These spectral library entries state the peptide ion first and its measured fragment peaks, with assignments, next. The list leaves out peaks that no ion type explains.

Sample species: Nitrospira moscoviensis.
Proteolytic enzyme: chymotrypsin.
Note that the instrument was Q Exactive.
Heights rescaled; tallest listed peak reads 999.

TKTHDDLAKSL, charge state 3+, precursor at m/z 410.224
86.097 999 imm(L/I)
110.072 257 imm(H)
132.102 303 y1
201.124 118 y2-H2O
219.134 215 y2
230.151 78 b2
340.655 53 b6-H2O^2
344.145 79 internal-DDL
347.231 82 y3
349.660 54 b6^2
354.139 63 internal-THD
368.120 44 internal-HDD
418.267 90 y4
469.170 127 internal-THDD
Estimated confidence: 99%

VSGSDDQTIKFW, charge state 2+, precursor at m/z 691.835
101.071 142 imm(Q)
120.081 999 imm(F)
159.092 368 imm(W)
159.113 901 a2
169.098 221 b2-H2O
187.108 619 b2
205.098 820 y1
226.119 300 b3-H2O
232.093 96 internal-SGS
244.131 81 b3
347.120 135 internal-SGSD
352.166 706 y2
375.115 108 internal-GSDD
480.262 688 y3
490.302 114 internal-TIKF
593.343 111 y4
694.388 114 y5
772.306 82 b8-H2O
1283.579 84 y11
Estimated confidence: 99%

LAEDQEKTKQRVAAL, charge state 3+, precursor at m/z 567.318
132.102 122 y1
143.081 31 internal-AA
157.134 999 a2
173.092 110 internal-AE-CO
185.129 610 b2
201.088 161 internal-AE
203.139 73 y2
240.098 30 internal-QE-H2O
240.135 123 internal-EK-H2O
244.093 126 internal-DQ
258.109 49 internal-QE
258.146 32 internal-EK
316.115 53 internal-AED
355.125 112 internal-EDQ-H2O
373.136 112 internal-EDQ
444.175 48 internal-AEDQ
507.828 80 y9^2
529.347 135 y5
572.347 39 y10^2
627.374 78 y11-H2O^2
627.866 176 y11-NH3^2
636.378 121 y11^2
684.881 37 y12-H2O^2
685.379 46 y12-NH3^2
693.888 268 y12^2
740.897 36 b13-NH3^2
749.407 173 b13^2
758.411 407 y13^2
775.921 41 b14-H2O^2
776.417 63 b14-NH3^2
784.924 86 b14^2
793.930 586 y14^2
869.527 31 y8-NH3
886.548 450 y8
1014.643 221 y9
1143.690 115 y10
Estimated confidence: 99%

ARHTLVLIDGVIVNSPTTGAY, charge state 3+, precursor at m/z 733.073
182.082 999 y1
230.114 157 internal-TGA
253.119 175 y2
272.125 128 internal-DGV
286.141 118 internal-IDG
339.707 190 b6^2
396.250 352 b7^2
452.789 158 b8^2
510.306 128 b9^2
538.816 419 b10^2
579.339 226 b5
588.349 249 b11^2
609.291 148 y6
678.409 540 b6
791.493 465 b7
904.575 148 b8
1019.605 241 b9
1076.622 249 b10
1147.694 130 a11
1175.692 302 b11
1288.778 142 b12
Estimated confidence: 99%